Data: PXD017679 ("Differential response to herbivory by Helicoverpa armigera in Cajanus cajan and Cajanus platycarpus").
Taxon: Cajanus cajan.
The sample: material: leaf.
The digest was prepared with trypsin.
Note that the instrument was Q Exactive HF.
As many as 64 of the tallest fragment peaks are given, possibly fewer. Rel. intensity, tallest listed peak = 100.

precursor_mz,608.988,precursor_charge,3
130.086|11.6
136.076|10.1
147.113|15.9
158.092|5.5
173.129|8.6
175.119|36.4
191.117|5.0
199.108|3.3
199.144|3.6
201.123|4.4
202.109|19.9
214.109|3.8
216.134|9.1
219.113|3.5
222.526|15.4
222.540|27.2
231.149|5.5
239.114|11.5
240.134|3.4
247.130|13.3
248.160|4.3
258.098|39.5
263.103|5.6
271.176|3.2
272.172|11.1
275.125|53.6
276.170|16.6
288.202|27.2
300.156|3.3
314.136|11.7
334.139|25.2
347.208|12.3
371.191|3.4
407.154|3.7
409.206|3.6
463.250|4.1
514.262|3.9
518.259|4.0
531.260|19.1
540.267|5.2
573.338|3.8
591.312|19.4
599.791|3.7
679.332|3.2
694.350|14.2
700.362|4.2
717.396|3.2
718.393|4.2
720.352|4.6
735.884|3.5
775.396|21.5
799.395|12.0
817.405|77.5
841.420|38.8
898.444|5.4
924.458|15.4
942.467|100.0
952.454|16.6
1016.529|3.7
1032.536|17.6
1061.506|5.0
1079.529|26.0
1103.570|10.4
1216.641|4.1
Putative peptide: FKAFDLASKPEGAGSATK
Assignment confidence: confident, 99%
Alternatives: none in contention
Mods: none
Monoisotopic mass: 1823.9418 Da
Explained intensity: 29%
Bonds covered: 10 of 17
Taxon: Cajanus cajan
Fragment assignments:
130.086,y1-NH3
147.113,y1
248.160,y2
276.170,b2
300.156,int(DLA)
334.139,int(AFD)
347.208,b3
409.206,y9²⁺
463.250,y5
591.312,y7
720.352,y8
775.396,y16²⁺
799.395,y9-H2O
817.405,y9
1032.536,y11
1103.570,y12